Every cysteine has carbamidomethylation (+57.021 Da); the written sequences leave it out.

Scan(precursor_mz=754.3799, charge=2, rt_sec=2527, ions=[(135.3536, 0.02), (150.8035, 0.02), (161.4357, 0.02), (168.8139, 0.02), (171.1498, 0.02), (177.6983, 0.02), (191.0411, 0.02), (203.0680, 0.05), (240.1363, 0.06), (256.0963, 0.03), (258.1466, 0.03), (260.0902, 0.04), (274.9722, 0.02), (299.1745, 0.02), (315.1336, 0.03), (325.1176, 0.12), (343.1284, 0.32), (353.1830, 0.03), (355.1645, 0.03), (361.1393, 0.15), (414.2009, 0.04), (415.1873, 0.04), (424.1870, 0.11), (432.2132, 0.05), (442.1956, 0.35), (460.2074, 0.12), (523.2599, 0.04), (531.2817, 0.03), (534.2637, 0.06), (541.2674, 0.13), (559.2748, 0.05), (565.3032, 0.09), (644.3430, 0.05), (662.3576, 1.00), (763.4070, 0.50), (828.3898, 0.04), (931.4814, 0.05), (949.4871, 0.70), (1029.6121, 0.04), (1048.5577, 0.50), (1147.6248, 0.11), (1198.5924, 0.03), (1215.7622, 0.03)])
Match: SN(+0.98)GTVVWTPPASYK, probability 0.99
Chemical formula: C69H102N16O22 | Theoretical neutral mass: 1506.7355 Da | Protein match: Neuronal acetylcholine receptor subunit beta-3 (CHRNB3, Q05901) | Protein's organism: Homo sapiens | Order not fixed by the main ion series: S1-N2, P10-S12, Y13-K14
Peak annotations: b2 203.07 | internal-GTV-18 240.14 | internal-GTV 258.15 | b3 260.09 | b4-18 343.13 | internal-PPAS 353.18 | b4 361.14 | a5 432.21 | b5-18 442.20 | b5 460.21 | a6 531.28 | b6-18 541.27 | b6 559.27 | y5 565.30 | y6-18 644.34 | y6 662.36 | y7 763.41 | b8-18 828.39 | y8-18 931.48 | y8 949.49 | y9 1048.56 | y10 1147.62 | b12 1198.59

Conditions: This one is from Homo sapiens. Peptides were produced with trypsin as the protease. Dissociation method: HCD.